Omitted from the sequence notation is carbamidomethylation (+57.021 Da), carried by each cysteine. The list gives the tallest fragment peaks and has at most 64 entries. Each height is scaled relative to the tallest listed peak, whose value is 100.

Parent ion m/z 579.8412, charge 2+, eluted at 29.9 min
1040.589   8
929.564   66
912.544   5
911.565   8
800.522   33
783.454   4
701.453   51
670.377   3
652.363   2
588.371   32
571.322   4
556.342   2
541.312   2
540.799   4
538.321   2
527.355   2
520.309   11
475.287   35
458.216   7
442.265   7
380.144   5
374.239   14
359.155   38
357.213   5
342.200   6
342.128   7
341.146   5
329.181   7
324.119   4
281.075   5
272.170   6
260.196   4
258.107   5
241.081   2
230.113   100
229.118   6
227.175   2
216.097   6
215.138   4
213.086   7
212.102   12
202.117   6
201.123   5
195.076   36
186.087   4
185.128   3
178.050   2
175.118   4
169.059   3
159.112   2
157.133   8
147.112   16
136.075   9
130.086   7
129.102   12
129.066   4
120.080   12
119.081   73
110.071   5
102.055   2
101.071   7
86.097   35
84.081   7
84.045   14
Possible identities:
#1 TQEVLLTNIK	0.99
Modifications: none | Precursor mass error: +1.9 ppm | Intensity explained: 73%
Interpreted peaks:
* 147.112 = y1
* 260.196 = y2
* 374.239 = y3
* 475.287 = y4
* 588.371 = y5
* 701.453 = y6
* 800.522 = y7
* 929.564 = y8
* 230.113 = b2
* 359.155 = b3
* 129.102 = y1-H2O
* 130.086 = y1-NH3
* 357.213 = y3-NH3
* 912.544 = y8-NH3
* 1040.589 = y9-NH3
* 520.309 = y9-H2O++
* 212.102 = b2-H2O
* 213.086 = b2-NH3
* 341.146 = b3-H2O
* 342.128 = b3-NH3
* 202.117 = a2
* 571.322 = parent-NH3++
* 201.123 = internal EV-CO
* 215.138 = internal LT
* 216.097 = internal TN
* 227.175 = internal LL
* 229.118 = internal EV
* 258.107 = internal QE
* 329.181 = internal LTN
* 342.200 = internal EVL
* 442.265 = internal LLTN
* 84.045 = imm. E-H2O
* 84.081 = imm. K-NH3
* 86.097 = imm. L/I
* 101.071 = imm. Q
* 102.055 = imm. E

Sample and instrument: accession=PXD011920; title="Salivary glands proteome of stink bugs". Salivary glands of four mature females per species dissected, sonicated in extraction buffer, centrifuged; reduced, alkylated, 2D Clean-Up Kit, in-solution trypsin digestion; nanoLC-ESI Q Exactive Plus, positive mode. Sample conditions: material: salivary glands (mature females); extract: soluble protein, trypsin digest. Proteins were digested with trypsin. The mass spectrometer used for acquisition was Q Exactive Plus.